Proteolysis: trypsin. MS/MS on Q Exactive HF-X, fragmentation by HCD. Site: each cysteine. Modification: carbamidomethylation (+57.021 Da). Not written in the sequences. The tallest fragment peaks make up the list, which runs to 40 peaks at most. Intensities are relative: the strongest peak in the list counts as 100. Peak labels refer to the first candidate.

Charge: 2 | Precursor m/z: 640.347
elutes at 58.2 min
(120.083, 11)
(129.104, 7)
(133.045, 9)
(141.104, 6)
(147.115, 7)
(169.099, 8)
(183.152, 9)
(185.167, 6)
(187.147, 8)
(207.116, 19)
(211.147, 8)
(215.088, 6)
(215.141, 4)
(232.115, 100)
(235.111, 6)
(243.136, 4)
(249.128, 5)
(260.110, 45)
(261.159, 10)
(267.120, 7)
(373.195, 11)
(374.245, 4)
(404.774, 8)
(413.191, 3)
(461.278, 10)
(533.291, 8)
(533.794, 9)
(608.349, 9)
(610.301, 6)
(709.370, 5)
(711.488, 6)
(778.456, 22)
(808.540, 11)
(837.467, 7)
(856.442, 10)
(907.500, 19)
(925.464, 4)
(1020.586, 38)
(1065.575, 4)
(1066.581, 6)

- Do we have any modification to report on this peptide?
  Negative.

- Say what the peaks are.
  120.08 immonium F
129.10 y(1)-H2O+
133.05 a(1)+
147.12 y(1)+
207.12 internal FS-CO
215.14 internal LE-CO
232.12 a(2)+
235.11 internal FS
243.14 internal LE
260.11 b(2)+
261.16 y(2)+
373.20 b(3)+
374.25 y(3)+
461.28 y(4)+
608.35 y(5)+
778.46 y(7)+
907.50 y(8)+
1020.59 y(9)+

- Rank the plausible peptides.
  1) CVLEGLFSLNK: 99%